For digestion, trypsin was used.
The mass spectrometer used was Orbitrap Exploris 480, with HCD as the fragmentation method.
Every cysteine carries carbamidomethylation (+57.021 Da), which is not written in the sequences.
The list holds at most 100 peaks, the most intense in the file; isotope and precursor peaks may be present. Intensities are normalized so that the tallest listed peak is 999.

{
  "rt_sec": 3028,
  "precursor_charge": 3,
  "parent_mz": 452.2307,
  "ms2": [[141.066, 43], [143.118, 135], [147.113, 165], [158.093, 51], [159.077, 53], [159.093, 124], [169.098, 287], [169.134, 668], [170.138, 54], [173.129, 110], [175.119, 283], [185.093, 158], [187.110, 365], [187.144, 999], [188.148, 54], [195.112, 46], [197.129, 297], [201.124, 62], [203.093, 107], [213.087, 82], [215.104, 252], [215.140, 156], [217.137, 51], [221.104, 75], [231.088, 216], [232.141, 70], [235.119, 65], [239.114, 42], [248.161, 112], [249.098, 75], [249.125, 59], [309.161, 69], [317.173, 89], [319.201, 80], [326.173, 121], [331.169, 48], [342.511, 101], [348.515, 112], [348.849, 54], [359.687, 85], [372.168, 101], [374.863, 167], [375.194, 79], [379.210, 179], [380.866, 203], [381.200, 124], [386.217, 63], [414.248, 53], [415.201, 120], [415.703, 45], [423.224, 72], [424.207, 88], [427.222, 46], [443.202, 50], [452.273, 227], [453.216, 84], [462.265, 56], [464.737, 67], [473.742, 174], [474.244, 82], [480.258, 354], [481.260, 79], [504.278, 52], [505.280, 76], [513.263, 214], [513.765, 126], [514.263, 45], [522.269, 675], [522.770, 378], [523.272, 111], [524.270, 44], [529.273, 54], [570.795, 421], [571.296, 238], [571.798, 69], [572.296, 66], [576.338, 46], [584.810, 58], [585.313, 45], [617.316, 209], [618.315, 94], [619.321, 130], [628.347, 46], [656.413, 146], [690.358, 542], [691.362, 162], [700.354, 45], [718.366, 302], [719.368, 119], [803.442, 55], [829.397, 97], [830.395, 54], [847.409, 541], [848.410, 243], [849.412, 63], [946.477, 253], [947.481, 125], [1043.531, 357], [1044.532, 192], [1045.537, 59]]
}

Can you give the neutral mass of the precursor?
Result 1353.670 Da; calc: (m/z − 1.00728) × 3.

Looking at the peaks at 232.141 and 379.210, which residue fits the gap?
The gap amounts to 147.069; the matching residue is phenylalanine (F) at residue mass 147.068.

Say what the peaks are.
y1-NH3 (158.093), int PV-CO (169.134), int PV-CO isotope (170.138), y1 (175.119), int DP-CO (185.093), a2 (187.110), int PP (195.112), int PV (197.129), int DP (213.087), b2 (215.104), int TH-H2O (221.104), y2 (232.141), int TH (239.114), int TF (249.125), y5++ (309.161), int PVE (326.173), y9+++ (348.515), y9+++ isotope (348.849), y6++ (359.687), y3 (379.210), y10+++ (380.866), y10+++ isotope (381.200), y7-H2O++ (415.201), y7-H2O++ isotope (415.703), int PPVE (423.224), y7++ (424.207), int PVET (427.222), int HTFG (443.202), y8-H2O++ (464.737), y8++ (473.742), y8++ isotope (474.244), y4 (480.258), y4 isotope (481.260), y9-H2O++ (513.263), y9-H2O++ isotope (513.765), y9-H2O++ 2nd isotope (514.263), y9++ (522.269), y9++ isotope (522.770), y9++ 2nd isotope (523.272), int PPVET (524.270), y10++ (570.795), y10++ isotope (571.296), y10++ 2nd isotope (571.798), y10++ 3rd isotope (572.296), y5 (617.316), y5 isotope (618.315), y6-H2O (700.354), y6 (718.366), y6 isotope (719.368), y7-H2O (829.397), y7-H2O isotope (830.395), y7 (847.409), y7 isotope (848.410), y7 2nd isotope (849.412), y8 (946.477), y8 isotope (947.481), y9 (1043.531), y9 isotope (1044.532), y9 2nd isotope (1045.537)

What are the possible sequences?
VDPPVETHTFGR (99%)
Probable co-eluting peptide: TLANWATK, charge 2, m/z 452.75; its peaks: y1 (147.113), b2 (215.140), y2 (248.161), y3 (319.201), y4 (505.280), y5 (619.321), y6 (690.358), y7 (803.442)